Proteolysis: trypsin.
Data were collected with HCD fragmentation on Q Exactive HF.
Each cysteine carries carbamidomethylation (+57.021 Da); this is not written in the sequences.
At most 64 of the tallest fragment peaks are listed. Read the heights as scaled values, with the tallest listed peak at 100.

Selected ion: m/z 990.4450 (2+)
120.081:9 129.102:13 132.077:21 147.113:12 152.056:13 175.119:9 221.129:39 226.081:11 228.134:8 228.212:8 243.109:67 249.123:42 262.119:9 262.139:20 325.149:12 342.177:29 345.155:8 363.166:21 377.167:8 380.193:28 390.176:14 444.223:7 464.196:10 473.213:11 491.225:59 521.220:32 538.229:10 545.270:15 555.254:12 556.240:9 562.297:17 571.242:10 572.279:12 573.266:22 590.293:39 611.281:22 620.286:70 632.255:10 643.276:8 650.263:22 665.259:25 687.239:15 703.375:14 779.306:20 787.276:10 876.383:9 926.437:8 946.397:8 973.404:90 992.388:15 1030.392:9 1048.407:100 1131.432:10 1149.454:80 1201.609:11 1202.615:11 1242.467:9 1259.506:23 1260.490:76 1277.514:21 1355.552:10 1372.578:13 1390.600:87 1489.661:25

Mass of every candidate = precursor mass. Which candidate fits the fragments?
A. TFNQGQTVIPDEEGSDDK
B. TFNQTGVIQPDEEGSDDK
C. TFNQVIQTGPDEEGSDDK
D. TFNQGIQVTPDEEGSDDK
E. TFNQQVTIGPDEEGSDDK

It's C: TFNQVIQTGPDEEGSDDK. b and y ions matched: 11 for A, 11 for B, 17 for C, 11 for D and 12 for E.

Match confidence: very strong
Peak assignments:
y1	147.11
y2	262.14
y3	377.17
y4	464.20
y5	521.22
y6	650.26
y7	779.31
y10	1048.41
y11	1149.45
y12	1277.51
y13	1390.60
y14	1489.66
b2	249.12
b3	363.17
b4	491.23
b5	590.29
b6	703.38
y1-H2O	129.10
y6-H2O	632.26
y10-H2O	1030.39
y12-H2O	1259.51
y12-NH3	1260.49
y13-H2O	1372.58
b3-H2O	345.16
b4-H2O	473.21
b5-H2O	572.28
b5-NH3	573.27
a2	221.13
a5	562.30
internal-QV	228.13
internal-NQ	243.11
internal-FN	262.12
internal-NQV	342.18
internal-FNQ	390.18
imm(F)	120.08